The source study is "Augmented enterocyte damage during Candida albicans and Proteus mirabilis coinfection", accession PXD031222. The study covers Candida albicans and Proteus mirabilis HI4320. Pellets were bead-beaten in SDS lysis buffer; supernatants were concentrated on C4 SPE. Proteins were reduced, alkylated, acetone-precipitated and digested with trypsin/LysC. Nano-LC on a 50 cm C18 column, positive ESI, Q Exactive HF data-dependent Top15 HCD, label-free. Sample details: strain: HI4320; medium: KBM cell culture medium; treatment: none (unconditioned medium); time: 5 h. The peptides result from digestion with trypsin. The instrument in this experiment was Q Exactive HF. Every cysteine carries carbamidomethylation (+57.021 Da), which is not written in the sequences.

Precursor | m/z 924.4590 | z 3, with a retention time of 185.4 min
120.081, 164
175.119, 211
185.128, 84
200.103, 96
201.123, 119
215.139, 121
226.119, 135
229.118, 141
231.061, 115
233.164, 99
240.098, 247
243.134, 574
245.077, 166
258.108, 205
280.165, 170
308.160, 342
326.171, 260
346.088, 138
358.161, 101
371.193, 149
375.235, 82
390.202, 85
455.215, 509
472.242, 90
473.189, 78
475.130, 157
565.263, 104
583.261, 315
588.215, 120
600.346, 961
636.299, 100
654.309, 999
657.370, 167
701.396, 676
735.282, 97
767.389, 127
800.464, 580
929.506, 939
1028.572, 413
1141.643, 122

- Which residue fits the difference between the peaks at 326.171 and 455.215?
  The gap equals 129.044 and corresponds to glutamate (E), which has a residue mass of 129.043.

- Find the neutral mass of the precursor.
  2770.355 Da, found by subtracting 1.00728 from the m/z and multiplying the difference by 3.

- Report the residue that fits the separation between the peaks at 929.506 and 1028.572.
  A difference of 99.066 is observed; it matches valine (V), residue mass 99.068.

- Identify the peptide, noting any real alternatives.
    [-17.0265]-QTLEQALEFIDDDELVEVTPQSIR - 99%

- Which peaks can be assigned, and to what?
  175.12 (y1); 375.24 (y3); 600.35 (y5); 701.40 (y6); 800.46 (y7); 929.51 (y8); 1028.57 (y9); 326.17 (b3); 455.22 (b4); 654.31 (b6); 767.39 (b7); 308.16 (b3-H2O); 565.26 (b5-H2O); 636.30 (b6-H2O); 185.13 (int AL); 200.10 (int QA); 201.12 (int VT); 215.14 (int TL); 226.12 (int PQ); 229.12 (int ID); 231.06 (int DD); 240.10 (int EQ-H2O); 243.13 (int LE); 245.08 (int DE); 258.11 (int EQ); 346.09 (int DDD); 358.16 (int DEL); 371.19 (int LEQ); 390.20 (int LEF); 472.24 (int TLEQ); 473.19 (int DDEL); 475.13 (int DDDE); 120.08 (immonium F)

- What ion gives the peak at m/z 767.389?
  m/z 767.389 is identified as b7, representing the first 7 residues (QTLEQAL), charge 1+.

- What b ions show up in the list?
  b3, b4, b6 and b7.

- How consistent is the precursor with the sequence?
  Against the calculated m/z of 924.4589, the error is +0.1 ppm.

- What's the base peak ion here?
  At m/z 654.309: b6, corresponding to the first 6 residues (QTLEQA), charge 1+.